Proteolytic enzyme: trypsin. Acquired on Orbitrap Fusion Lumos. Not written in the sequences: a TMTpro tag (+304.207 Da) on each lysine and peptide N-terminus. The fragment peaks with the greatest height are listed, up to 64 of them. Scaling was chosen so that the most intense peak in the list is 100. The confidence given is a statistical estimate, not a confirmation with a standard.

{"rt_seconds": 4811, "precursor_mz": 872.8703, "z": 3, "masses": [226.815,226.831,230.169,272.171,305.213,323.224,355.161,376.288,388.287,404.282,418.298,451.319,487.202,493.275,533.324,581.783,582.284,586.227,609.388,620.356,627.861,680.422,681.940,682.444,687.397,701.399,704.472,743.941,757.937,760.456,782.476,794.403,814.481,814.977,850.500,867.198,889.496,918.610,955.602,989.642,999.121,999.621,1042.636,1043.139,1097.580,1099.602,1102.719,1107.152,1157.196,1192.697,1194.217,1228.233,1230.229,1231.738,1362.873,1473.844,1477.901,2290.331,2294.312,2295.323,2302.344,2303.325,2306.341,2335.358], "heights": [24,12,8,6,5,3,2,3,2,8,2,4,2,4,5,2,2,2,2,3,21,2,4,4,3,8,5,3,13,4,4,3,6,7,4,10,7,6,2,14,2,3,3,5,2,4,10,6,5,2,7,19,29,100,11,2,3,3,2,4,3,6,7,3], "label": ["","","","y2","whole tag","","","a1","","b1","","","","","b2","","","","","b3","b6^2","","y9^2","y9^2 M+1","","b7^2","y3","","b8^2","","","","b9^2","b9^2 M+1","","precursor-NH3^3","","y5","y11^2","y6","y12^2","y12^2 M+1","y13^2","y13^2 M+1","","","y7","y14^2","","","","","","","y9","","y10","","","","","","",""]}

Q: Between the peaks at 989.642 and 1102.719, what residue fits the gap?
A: Between the peaks lies a gap of 113.077, matching leucine or isoleucine (L/I), for which the residue mass is 113.084.

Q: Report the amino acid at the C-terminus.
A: The residue is arginine (R).

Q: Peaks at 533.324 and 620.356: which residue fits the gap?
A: For a gap of 87.032, the match is serine (S), with residue mass 87.032.

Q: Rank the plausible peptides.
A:
1) VESSKDFLIATLKPR, probability 99%

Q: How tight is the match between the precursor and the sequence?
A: The m/z should be 872.8683 in theory, so the error is +2.2 ppm.

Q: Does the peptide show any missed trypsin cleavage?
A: Missed sites: 1, after K5.

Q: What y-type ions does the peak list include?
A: y2, y3, y5, y6, y7, y9, y10, y11, y12, y13 and y14.